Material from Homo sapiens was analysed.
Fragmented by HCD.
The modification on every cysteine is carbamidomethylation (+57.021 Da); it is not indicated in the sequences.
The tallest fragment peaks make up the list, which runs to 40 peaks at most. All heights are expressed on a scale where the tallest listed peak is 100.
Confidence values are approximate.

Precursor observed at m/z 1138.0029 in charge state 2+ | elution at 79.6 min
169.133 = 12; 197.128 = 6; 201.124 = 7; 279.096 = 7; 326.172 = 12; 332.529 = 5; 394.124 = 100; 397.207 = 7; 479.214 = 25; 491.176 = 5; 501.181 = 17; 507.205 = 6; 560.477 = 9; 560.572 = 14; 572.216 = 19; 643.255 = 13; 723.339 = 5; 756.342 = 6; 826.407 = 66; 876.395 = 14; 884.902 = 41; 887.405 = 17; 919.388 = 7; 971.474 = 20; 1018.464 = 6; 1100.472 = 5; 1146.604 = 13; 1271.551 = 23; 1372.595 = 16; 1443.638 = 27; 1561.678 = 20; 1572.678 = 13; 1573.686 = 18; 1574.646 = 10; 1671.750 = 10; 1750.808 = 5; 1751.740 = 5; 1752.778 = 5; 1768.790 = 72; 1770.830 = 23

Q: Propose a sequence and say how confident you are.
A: YDDIPVEATGNNCPPHIESF (99%)

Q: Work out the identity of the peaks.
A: 826.407 y7, 1100.472 y9 +NC, 1271.551 y11 +GN, 1372.595 y12 +T, 1443.638 y13 +A, 1572.678 y14 +E, 1671.750 y15 +V, 1768.790 y16 +P, 884.902 y16(2+), 279.096 b2 +YD, 394.124 b3 +D, 507.205 b4 +I, 1750.808 y16-18, 1751.740 y16-17, 876.395 y16-17(2+), 479.214 a4, 169.133 int PV-28, 197.128 int PV, 326.172 int DIP, 397.207 int PVEA, 1573.686 y14+i

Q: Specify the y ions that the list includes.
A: y7, y9, y11, y12, y13, y14, y15 and y16.

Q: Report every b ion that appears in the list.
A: b2, b3 and b4.